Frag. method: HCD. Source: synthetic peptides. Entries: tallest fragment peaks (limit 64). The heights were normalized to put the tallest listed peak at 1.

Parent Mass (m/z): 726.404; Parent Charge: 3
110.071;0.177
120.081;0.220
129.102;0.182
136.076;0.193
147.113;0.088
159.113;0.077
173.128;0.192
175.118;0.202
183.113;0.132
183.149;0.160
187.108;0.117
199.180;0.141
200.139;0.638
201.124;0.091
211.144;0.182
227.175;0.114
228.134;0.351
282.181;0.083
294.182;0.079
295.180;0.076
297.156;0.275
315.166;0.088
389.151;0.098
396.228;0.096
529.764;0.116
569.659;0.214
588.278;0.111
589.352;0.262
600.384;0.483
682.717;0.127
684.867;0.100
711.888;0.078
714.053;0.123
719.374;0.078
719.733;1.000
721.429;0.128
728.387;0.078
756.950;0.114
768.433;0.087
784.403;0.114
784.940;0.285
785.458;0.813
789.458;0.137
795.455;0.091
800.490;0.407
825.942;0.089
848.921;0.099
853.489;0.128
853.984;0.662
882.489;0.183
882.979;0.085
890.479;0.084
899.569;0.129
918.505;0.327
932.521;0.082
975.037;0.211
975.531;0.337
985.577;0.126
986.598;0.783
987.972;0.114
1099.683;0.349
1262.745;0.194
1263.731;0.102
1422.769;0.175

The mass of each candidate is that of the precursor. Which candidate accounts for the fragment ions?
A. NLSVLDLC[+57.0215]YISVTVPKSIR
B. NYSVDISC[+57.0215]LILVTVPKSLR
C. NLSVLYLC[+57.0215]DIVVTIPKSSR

Candidate A: NLSVLDLC[+57.0215]YISVTVPKSIR. b and y ions with a match: 15 for A, 4 for B and 8 for C.

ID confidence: 0.99
What each peak is: 986.598 -> y9; 200.139 -> a2; 600.384 -> y5; 800.490 -> y7; 228.134 -> b2; 1099.683 -> y10; 975.531 -> y17++; 297.156 -> b3-H2O; 175.118 -> y1; 1262.745 -> y11; 136.076 -> immonium Y; 882.489 -> y15++; 1422.769 -> y12; 899.569 -> y8; 389.151 -> internal-DLC[+57.0215]; 396.228 -> b4-H2O; 825.942 -> y14++; 315.166 -> b3; 768.433 -> y13++; 711.888 -> y12++